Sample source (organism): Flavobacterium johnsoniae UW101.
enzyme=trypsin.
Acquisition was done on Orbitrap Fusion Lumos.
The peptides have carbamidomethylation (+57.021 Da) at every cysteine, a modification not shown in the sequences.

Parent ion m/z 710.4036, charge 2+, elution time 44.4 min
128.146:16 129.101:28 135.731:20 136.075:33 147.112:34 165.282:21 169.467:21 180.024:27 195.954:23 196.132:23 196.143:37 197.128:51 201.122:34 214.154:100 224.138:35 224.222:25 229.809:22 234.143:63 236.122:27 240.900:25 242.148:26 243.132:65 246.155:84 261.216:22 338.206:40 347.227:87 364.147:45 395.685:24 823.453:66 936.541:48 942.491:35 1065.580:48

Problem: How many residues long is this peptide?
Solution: Residues: 12.

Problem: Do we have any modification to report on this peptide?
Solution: No.

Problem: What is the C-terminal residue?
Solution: Lysine, i.e. K.

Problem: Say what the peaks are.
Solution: {"a2+": 214.154, "y3+": 347.227, "y7+": 823.453, "int. LE": 243.132, "y2+": 234.143, "y8+": 936.541, "y9+": 1065.580, "int. YEA": 364.147, "b3-NH3+": 338.206, "b8-H2O+": 942.491, "b2-H2O+": 224.138, "y1+": 147.112, "int. LS": 201.122, "imm(Y)": 136.075, "y1-H2O+": 129.101, "b2+": 242.148}

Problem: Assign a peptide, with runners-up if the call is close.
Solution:
1) QLLELYEAILSK [99%]

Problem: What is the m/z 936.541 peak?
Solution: The peak at m/z 936.541 comes from y8+, that is, the last 8 residues (LYEAILSK), charge 1+.

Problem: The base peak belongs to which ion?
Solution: The annotation at m/z 214.154 is a2+, which stands for the first 2 residues (QL), charge 1+, minus CO.

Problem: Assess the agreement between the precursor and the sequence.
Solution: Error -6.6 ppm vs. calculated m/z 710.4083.